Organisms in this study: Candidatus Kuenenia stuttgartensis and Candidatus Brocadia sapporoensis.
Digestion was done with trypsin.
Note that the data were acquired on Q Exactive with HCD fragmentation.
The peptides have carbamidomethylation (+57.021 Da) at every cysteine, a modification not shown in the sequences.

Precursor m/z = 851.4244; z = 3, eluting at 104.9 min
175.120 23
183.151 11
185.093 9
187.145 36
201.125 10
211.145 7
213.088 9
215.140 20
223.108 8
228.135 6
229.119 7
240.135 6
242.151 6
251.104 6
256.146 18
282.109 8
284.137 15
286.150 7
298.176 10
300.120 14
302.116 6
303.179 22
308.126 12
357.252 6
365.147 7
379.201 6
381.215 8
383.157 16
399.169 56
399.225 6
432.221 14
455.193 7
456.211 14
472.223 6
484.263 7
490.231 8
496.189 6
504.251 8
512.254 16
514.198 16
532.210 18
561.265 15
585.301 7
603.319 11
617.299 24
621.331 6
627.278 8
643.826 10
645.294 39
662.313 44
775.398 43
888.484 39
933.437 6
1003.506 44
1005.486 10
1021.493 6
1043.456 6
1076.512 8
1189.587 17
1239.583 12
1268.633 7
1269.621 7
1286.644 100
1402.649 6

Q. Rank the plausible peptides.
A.
- TVSYGVPNSTM[Oxidation]IPWDILTEEQR | 0.99

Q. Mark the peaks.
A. 175.12 -> y1, 183.15 -> int(IP-CO), 187.15 -> int(LT-CO), 201.13 -> b2, 211.15 -> int(IP), 215.14 -> int(LT), 223.11 -> int(SY-CO), 229.12 -> int(DI), 251.10 -> int(SY), 286.15 -> y2-NH3, 302.12 -> int(WD), 303.18 -> y2, 308.13 -> int(SYG), 379.20 -> y6-H2O 2+, 399.17 -> int(PWD), 432.22 -> y3, 490.23 -> b5-H2O, 512.25 -> int(IPWD), 561.27 -> y4, 643.83 -> y10 2+, 662.31 -> y5, 775.40 -> y6, 888.48 -> y7, 1003.51 -> y8, 1189.59 -> y9, 1268.63 -> y10-H2O, 1269.62 -> y10-NH3, 1286.64 -> y10

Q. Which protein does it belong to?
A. Cytochrome c domain-containing protein (BIY37_05455, A0A1V6M0T7, Candidatus Brocadia), residues 102 to 123.

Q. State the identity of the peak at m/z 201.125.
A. m/z: 201.125 | Ion: b2 | Description: the first 2 residues (TV), charge 1+